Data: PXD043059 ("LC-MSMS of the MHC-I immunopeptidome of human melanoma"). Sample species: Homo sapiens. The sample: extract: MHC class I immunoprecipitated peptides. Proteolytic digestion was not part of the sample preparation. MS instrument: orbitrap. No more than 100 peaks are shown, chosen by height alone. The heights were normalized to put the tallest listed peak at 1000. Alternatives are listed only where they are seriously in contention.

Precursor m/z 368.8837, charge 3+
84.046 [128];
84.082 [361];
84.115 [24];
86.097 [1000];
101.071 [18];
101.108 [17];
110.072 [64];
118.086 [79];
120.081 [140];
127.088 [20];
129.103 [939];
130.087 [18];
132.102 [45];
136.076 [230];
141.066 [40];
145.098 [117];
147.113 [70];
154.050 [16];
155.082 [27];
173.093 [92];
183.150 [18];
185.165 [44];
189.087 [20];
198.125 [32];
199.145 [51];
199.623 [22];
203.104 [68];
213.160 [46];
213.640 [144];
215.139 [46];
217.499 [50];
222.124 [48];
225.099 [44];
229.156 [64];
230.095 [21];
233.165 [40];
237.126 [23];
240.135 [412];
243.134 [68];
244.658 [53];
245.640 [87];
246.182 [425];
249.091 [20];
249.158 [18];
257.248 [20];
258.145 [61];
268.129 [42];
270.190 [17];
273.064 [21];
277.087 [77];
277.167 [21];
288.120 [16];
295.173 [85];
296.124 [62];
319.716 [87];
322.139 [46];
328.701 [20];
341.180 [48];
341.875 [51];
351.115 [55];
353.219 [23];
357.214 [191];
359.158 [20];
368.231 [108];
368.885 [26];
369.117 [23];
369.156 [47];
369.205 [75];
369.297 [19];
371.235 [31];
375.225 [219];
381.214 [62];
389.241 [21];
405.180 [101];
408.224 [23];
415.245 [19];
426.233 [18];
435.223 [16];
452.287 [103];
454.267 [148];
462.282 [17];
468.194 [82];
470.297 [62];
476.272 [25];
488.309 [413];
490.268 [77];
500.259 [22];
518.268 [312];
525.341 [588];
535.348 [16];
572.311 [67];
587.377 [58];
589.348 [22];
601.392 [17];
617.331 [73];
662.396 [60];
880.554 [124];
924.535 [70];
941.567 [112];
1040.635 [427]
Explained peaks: {"118.086": "y1 +V", "246.182": "y2 +K", "375.225": "y3 +E", "488.309": "y4 +L", "244.658": "y4²⁺", "587.377": "y5 +V", "277.087": "b2 +M[Oxidation]E", "405.180": "b3 +K", "518.268": "b4 +I", "617.331": "b5 +V", "229.156": "y2-NH3", "357.214": "y3-H2O", "470.297": "y4-H2O", "341.180": "b3-CH4SO", "454.267": "b4-CH4SO", "500.259": "b4-H2O", "249.091": "a2", "490.268": "a4", "368.885": "prec³⁺", "84.046": "immonium E-H2O", "84.082": "immonium K-NH3", "86.097": "immonium L/I", "101.108": "immonium K"}
Peptide candidates:
1) M[Oxidation]EKIVLEKV	99%
Modified residues: oxidation on M1 | Formula: C49H89N11O15S | Matched intensity: 40% | Bond coverage: 7 of 8 | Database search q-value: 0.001 | Organism: Homo sapiens | Measured neutral mass: 1103.629 Da | Residues the ladder does not order: M1-E2